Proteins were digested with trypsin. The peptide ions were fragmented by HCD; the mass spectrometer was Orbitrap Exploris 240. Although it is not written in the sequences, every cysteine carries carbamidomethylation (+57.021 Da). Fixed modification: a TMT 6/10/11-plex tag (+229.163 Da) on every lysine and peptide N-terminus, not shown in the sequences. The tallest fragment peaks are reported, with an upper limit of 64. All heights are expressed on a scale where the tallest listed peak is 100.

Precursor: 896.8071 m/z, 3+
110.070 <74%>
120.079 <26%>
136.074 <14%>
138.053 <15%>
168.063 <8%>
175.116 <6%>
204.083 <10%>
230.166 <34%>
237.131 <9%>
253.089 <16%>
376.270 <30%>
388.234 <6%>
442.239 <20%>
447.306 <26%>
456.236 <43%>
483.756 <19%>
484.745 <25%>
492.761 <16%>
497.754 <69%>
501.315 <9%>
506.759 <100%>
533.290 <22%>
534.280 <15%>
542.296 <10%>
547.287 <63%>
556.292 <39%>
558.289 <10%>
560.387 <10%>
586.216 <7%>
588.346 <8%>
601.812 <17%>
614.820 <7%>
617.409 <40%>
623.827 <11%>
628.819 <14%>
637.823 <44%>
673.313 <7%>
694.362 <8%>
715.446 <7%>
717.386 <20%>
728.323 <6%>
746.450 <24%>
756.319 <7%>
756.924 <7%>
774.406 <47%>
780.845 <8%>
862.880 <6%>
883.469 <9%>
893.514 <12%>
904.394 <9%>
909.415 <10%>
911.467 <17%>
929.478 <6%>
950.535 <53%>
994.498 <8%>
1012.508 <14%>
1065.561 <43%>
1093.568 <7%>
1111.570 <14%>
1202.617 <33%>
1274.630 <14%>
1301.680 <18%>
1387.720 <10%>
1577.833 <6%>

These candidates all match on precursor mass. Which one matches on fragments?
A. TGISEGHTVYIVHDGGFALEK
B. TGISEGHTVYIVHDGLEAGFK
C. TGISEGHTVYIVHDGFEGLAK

(C)
For the b and y ions, the match counts are 22 for A, 22 for B and 25 for C.

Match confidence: 0.99
Marked peaks:
b8^2	506.759
imm(H)	110.070
b8-H2O^2	497.754
b9-H2O^2	547.287
y7	950.535
b6	774.406
b10^2	637.823
b7^2	456.236
y8	1065.561
y4	617.409
b9^2	556.292
tag ion	230.166
y9	1202.617
y1	376.270
imm(F)	120.079
y2	447.306
y5	746.450
b5	717.386
y10	1301.680
y9^2	601.812
b7	911.467
internal HD	253.089
b10-H2O^2	628.819
imm(Y)	136.074
b10	1274.630
b9	1111.570
b8	1012.508
y6	893.514
y3	560.387
b11	1387.720
b3	501.315
a7	883.469
internal VH	237.131
b11^2	694.362
b8-H2O	994.498
b4	588.346
b9-H2O	1093.568
b2	388.234
y12	1577.833